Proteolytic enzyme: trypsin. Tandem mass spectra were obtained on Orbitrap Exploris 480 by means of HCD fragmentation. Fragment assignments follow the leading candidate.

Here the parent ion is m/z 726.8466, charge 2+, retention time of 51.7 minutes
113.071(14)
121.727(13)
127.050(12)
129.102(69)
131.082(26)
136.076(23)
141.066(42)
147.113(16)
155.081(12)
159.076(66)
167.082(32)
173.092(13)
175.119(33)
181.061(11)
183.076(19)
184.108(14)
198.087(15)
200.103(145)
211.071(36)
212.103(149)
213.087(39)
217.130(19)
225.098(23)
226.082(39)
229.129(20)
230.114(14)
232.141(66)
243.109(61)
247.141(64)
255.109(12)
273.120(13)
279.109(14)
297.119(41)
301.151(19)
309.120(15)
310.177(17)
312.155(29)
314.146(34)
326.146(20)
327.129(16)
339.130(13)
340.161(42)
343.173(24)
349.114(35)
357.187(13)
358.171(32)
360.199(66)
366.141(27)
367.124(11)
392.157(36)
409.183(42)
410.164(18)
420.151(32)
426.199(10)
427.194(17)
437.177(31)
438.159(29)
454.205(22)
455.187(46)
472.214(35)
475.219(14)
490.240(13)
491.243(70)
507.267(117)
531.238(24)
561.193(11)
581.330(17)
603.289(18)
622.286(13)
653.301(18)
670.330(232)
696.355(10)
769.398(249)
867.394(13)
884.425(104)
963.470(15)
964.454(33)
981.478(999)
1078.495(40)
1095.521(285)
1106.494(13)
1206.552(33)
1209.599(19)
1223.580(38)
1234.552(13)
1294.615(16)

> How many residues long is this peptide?
Length: 13 residues.

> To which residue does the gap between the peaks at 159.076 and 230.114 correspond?
Observed 71.038, residue mass 71.037, matched to alanine (A).

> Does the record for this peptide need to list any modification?
No modification to report.

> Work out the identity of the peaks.
y1 +R: 175.119
y2 +G: 232.141
y3 +Q: 360.199
y4 +F: 507.267
y5 +Y: 670.330
y6 +V: 769.398
y7 +D: 884.425
y8 +P: 981.478
y8²⁺: 491.243
y9 +N: 1095.521
y10 +Q: 1223.580
y11 +A: 1294.615
b2 +GT: 159.076
b3 +A: 230.114
b4 +Q: 358.171
b5 +N: 472.214
y3-NH3: 343.173
y4-NH3: 490.240
y5-NH3: 653.301
y7-NH3: 867.394
y8-H2O: 963.470
y8-NH3: 964.454
y9-NH3: 1078.495
y10-NH3: 1206.552
y10-H2O²⁺: 603.289
b2-H2O: 141.066
b3-H2O: 212.103
b4-H2O: 340.161
b5-H2O: 454.205
b5-NH3: 455.187
a2: 131.082
internal-TA-H2O: 155.081
internal-TA: 173.092
internal-AQ: 200.103
internal-PD: 213.087
internal-QN: 243.109
internal-TAQ: 301.151
internal-PDV: 312.155
internal-AQN: 314.146
internal-NPD: 327.129
internal-NPDV: 426.199
internal-PDVY: 475.219
internal-PDVYF: 622.286
immonium Y: 136.076

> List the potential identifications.
GTAQNPDVYFQGR
Conf.: 99%

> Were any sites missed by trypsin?
No site was missed.

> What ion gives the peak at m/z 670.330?
Ion y5 is the peak at m/z 670.330: the last 5 residues (YFQGR), charge 1+.

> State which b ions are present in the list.
b2, b3, b4 and b5.